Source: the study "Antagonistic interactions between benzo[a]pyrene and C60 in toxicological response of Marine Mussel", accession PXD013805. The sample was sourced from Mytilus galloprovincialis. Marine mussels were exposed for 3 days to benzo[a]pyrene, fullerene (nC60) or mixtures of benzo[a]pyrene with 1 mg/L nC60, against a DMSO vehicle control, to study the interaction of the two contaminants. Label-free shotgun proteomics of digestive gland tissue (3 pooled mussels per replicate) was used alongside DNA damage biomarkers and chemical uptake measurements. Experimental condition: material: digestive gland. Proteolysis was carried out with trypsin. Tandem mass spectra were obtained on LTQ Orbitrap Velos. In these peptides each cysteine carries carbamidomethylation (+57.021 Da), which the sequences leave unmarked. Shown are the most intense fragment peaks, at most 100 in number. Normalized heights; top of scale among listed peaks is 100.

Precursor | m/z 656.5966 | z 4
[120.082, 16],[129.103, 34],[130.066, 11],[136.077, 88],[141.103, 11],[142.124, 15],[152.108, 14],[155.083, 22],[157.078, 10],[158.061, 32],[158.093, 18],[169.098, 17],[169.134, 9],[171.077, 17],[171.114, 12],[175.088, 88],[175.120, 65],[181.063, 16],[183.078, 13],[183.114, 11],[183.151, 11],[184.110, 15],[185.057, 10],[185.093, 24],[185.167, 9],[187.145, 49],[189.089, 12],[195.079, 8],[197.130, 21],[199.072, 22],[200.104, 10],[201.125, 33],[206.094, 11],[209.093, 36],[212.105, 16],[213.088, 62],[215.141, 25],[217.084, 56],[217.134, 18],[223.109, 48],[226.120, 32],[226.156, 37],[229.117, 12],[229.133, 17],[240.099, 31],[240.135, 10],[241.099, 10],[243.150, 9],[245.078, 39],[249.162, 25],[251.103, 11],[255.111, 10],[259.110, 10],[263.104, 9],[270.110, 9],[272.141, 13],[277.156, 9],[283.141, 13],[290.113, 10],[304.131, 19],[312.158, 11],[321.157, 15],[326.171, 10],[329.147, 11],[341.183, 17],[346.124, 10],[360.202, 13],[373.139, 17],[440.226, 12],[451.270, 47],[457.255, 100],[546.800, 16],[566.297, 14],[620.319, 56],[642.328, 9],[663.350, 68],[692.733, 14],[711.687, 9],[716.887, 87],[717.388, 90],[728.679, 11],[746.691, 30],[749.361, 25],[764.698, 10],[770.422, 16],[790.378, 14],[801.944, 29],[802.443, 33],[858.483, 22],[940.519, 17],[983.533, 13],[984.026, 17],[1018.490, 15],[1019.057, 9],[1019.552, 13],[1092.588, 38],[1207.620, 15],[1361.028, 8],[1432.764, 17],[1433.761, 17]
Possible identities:
#1 LTDEQASYLGLPKDGPFKPDIYR - 0.99
Formula: C120H183N29O37; Calculated monoisotopic mass: 2622.3330 Da; Precursor error: +9.3 ppm; Share of listed intensity explained: 40%; Bonds covered: 12 of 22; Source protein: Adenosylhomocysteinase (MGAL_10B091492, A0A8B6DSL8); Residues: 410-432; Protein's organism: Mytilus galloprovincialis; Observed mass: 2622.357 Da
Peaks accounted for: {"y12++ isotope": 717.388, "imm. Y": 136.077, "y12++": 716.887, "y5": 663.350, "y1": 175.120, "a2": 187.145, "y3": 451.270, "y9": 1092.588, "y14++ isotope": 802.443, "y14++": 801.944, "b2": 215.141, "y15++": 858.483, "b2-H2O": 197.130, "y1-NH3": 158.093, "y17++ isotope": 984.026, "internal-DEQ": 373.139, "internal-PKD": 341.183, "y12 isotope": 1433.761, "y12": 1432.764, "imm. F": 120.082, "y9++": 546.800, "y10": 1207.620, "y2-NH3": 321.157, "y4": 566.297, "y18++ isotope": 1019.552, "y17++": 983.533, "b3-H2O": 312.158, "internal-EQA": 329.147, "internal-TDE": 346.124, "internal-PDI": 326.171, "internal-DGP": 270.110, "internal-PKDGPF": 642.328, "y18++": 1019.057}